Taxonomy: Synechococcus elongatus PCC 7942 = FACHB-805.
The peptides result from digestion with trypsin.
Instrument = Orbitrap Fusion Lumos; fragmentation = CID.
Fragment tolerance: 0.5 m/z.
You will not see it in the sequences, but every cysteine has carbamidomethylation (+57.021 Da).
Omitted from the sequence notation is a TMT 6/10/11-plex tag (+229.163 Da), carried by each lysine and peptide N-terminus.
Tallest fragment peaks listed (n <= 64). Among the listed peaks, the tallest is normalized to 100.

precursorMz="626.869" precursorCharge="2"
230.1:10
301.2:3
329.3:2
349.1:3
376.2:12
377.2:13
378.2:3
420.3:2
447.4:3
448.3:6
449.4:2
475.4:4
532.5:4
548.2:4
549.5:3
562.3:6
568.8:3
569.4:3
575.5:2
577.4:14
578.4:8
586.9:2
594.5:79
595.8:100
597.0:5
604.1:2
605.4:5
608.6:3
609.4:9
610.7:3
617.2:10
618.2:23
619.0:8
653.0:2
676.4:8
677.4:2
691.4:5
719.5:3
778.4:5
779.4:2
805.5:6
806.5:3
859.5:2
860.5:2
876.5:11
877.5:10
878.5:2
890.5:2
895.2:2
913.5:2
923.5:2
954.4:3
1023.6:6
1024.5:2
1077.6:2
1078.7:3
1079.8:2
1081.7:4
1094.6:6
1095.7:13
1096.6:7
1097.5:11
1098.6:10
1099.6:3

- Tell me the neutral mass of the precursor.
  1251.723 Da, where the mass equals 2 times (m/z − 1.00728).

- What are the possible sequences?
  {"FAENSVK": "99%"}

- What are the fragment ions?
  376.2 -> y1+, 377.2 -> b1+, 378.2 -> b1+ isotope, 420.3 -> a2+, 448.3 -> b2+, 449.4 -> b2+ isotope, 475.4 -> y2+, 549.5 -> a3+, 562.3 -> y3+, 577.4 -> b3+, 618.2 -> prec-H2O++, 676.4 -> y4+, 677.4 -> y4+ isotope, 691.4 -> b4+, 778.4 -> b5+, 779.4 -> b5+ isotope, 805.5 -> y5+, 806.5 -> y5+ isotope, 876.5 -> y6+